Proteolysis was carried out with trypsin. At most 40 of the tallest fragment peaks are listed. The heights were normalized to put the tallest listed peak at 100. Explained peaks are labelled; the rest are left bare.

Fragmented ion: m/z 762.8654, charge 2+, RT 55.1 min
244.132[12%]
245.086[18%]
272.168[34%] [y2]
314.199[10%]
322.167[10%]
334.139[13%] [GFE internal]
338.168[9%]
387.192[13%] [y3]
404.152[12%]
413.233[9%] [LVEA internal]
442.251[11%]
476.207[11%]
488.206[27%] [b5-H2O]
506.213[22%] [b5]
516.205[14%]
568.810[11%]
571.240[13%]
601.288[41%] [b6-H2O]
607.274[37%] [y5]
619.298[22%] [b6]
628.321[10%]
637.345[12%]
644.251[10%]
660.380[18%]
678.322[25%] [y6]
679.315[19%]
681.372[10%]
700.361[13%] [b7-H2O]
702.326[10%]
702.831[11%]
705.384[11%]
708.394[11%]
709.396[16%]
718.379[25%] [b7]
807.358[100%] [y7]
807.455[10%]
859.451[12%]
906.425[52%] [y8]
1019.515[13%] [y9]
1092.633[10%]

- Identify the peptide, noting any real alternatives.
  AGFETLVEAGYDPR, near certain, 99%

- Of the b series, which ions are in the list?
  b5, b6 and b7.

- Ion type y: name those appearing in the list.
  y2, y3, y5, y6, y7, y8 and y9.